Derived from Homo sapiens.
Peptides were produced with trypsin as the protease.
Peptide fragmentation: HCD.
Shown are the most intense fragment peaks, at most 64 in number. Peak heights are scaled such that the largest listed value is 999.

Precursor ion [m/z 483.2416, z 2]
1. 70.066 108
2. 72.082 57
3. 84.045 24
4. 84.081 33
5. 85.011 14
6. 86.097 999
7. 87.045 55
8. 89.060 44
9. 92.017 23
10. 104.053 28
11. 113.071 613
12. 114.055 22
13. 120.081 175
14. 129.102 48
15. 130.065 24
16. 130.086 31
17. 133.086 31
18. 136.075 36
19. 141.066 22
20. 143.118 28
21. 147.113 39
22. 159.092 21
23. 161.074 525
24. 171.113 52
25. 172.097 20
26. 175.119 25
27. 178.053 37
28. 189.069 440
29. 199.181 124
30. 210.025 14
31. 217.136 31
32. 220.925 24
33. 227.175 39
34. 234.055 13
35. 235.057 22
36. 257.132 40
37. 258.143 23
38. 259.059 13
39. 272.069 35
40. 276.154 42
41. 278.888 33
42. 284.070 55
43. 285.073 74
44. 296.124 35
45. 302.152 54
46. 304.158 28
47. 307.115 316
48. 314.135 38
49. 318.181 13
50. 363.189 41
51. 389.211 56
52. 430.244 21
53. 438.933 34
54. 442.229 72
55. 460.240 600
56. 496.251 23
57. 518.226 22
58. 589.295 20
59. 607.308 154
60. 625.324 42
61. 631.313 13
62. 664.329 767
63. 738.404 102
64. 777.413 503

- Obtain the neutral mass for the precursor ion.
  964.469 Da, the result of (m/z minus 1.00728) times 2.

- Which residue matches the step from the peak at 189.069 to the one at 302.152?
  It works out to 113.083, which fits leucine or isoleucine (L/I) (residue mass 113.084).

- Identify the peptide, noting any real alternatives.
  GMLGFPSEK
Posterior probability: 0.99

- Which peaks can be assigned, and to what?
  70.07: Imm-P | 84.05: Imm-E-H2O | 84.08: Imm-K-NH3 | 86.10: Imm-L/I | 104.05: Imm-M | 120.08: Imm-F | 129.10: y1-H2O | 130.09: y1-NH3 | 143.12: int LG-CO | 147.11: y1 | 161.07: a2 | 171.11: int LG | 189.07: b2 | 258.14: y2-H2O | 276.15: y2 | 296.12: int PSE-H2O | 302.15: b3 | 304.16: y5++ | 314.14: int PSE | 318.18: int LGF | 363.19: y3 | 389.21: y7++ | 442.23: y4-H2O | 460.24: y4 | 589.30: y5-H2O | 607.31: y5 | 664.33: y6 | 777.41: y7